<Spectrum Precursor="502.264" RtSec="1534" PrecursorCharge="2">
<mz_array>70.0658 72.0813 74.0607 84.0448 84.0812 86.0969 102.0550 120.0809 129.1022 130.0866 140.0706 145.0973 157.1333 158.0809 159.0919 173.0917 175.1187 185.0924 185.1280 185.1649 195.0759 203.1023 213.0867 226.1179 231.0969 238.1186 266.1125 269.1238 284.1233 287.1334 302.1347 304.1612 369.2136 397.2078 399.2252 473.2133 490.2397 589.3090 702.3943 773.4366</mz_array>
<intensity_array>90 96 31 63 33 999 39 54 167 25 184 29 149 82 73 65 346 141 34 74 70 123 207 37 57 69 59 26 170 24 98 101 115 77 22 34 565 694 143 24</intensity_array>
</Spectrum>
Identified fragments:
y1+ +R 175.1187
y2+ +E 304.1612
y3+ +W 490.2397
y4+ +V 589.3090
y5+ +I 702.3943
y6+ +A 773.4366
b2+ +ET 231.0969
b3+ +A 302.1347
y2-NH3+ 287.1334
y3-NH3+ 473.2133
b2-H2O+ 213.0867
b3-H2O+ 284.1233
b4-H2O+ 397.2078
a1+ 102.0550
a2+ 203.1023
internal TA-CO 145.0973
internal AI-CO 157.1333
internal TA 173.0917
internal AI 185.1280
immonium V 72.0813
immonium T 74.0607
immonium E-H2O 84.0448
immonium L/I 86.0969
immonium W 159.0919
Candidate sequences: {"ETAIVWER": "99%"}
PTMs: none; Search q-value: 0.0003; Order not shown by the fragments: E1-T2

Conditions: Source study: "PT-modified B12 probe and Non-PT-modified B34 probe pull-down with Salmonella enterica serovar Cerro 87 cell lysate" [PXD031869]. The sample was sourced from Salmonella enterica subsp. enterica serovar Cerro. Pull-down of proteins from Salmonella enterica serovar Cerro 87 lysate using biotinylated DNA probes with or without phosphorothioate (PT) modification. The design compares proteins bound to the PT-modified probe (B12) with those bound to the non-PT probe (B34), which has the same sequence. The proteins were cleaved with trypsin. The data come from Q Exactive.